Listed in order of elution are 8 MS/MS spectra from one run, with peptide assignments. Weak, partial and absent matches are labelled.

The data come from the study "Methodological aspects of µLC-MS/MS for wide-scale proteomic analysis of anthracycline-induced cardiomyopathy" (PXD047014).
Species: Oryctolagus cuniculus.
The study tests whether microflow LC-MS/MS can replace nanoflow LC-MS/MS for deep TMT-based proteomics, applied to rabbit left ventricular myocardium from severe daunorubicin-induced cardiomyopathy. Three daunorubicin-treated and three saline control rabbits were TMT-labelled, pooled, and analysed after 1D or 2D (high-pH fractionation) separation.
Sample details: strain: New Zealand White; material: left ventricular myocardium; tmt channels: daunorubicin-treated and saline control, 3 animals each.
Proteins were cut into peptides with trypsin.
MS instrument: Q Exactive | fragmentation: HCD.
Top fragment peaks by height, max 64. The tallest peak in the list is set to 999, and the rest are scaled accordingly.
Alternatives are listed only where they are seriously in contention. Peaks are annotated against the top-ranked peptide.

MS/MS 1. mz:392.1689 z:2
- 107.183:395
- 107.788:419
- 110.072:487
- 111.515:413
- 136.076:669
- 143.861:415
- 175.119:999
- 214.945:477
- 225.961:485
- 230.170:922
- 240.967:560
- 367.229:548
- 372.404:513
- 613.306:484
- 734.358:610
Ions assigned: none made
Potential peptides: no confident match
Measured neutral mass: 782.323 Da

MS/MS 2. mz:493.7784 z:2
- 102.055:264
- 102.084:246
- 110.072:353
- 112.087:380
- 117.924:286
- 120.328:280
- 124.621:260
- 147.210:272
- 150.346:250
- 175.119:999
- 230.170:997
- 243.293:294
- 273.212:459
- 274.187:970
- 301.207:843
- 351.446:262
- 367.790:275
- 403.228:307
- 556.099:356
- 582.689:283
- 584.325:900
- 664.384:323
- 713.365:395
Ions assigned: y1 +R at 175.12, y2 +V at 274.19, y3 +E at 403.23, b1 +(tmt)-A at 301.21, b4 +PAD at 584.33, b5 +E at 713.37, a1 at 273.21, imm E at 102.06, imm R-NH3 at 112.09, cleaved tag at 230.17
Potential peptides:
* (tmt)-APADEVR, probability 0.55
* anything else, probability 0.45
Measured neutral mass: 985.542 Da

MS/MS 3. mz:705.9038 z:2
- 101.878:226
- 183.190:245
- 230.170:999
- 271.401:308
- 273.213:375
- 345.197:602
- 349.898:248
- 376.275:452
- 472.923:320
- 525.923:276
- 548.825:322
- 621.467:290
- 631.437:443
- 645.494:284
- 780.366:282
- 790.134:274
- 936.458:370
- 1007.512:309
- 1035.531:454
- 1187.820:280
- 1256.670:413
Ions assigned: y1 +K(tmt) at 376.28, y4 +GVV at 631.44, b1 +(tmt)-D at 345.20, b5 at 780.37, b7 +GV at 936.46, b8 +V at 1035.53, cleaved tag at 230.17
Potential peptides:
* (tmt)-DYSGQGVVK(tmt), probability 0.70
* anything else, probability 0.30
Measured neutral mass: 1409.793 Da

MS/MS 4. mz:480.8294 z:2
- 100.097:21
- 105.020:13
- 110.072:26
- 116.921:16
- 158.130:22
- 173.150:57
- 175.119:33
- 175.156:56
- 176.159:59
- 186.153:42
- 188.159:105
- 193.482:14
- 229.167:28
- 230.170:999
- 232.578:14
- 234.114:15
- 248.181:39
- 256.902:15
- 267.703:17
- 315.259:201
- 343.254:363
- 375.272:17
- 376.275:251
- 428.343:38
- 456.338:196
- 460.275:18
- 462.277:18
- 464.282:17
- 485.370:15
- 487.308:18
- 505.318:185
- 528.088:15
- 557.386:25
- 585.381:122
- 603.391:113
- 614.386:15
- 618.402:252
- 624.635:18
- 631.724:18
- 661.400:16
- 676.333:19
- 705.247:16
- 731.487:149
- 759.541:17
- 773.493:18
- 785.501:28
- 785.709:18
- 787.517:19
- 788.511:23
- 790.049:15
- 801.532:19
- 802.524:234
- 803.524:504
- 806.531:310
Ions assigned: none made
Potential peptides: unidentified
Measured neutral mass: 959.644 Da

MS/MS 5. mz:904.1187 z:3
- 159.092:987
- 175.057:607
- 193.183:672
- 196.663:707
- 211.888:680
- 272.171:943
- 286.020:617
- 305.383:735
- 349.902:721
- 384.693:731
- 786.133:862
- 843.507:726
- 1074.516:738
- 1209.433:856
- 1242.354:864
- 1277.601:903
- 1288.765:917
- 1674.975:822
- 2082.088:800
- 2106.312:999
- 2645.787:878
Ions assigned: none made
Potential peptides: no reliable match
Measured neutral mass: 2709.334 Da

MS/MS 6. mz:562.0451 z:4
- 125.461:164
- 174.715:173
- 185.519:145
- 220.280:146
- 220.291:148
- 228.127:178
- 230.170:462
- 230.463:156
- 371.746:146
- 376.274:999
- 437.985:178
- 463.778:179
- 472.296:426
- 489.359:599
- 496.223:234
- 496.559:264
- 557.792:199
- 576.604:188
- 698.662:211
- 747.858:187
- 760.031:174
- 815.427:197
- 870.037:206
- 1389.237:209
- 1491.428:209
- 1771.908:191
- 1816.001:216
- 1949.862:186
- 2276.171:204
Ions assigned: none made
Potential peptides: none found
Measured neutral mass: 2244.151 Da

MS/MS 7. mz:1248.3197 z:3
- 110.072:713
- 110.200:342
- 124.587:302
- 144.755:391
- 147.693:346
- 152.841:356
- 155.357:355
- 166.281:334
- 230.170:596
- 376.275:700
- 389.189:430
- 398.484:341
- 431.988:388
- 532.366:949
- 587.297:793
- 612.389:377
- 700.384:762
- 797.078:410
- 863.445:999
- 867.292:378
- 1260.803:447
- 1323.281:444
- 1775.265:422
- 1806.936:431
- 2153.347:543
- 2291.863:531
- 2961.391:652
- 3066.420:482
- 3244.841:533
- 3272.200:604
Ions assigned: none made
Potential peptides: unassigned
Measured neutral mass: 3741.937 Da

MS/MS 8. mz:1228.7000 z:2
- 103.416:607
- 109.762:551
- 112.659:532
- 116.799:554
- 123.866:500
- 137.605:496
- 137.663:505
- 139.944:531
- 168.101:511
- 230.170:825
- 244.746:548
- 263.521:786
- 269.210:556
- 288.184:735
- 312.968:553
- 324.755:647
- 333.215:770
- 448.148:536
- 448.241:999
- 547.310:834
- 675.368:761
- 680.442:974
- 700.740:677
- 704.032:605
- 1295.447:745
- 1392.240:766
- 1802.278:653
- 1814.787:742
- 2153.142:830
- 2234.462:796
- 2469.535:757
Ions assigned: y6 at 680.44, b2 +(tmt)-MS at 448.24, b3 +V at 547.31, b4 +Q at 675.37, a1 at 333.22, cleaved tag at 230.17
Potential peptides:
* (tmt)-MSVQPTVSLGGFEITPPVVLR, probability 0.60
* anything else, probability 0.40
Measured neutral mass: 2455.385 Da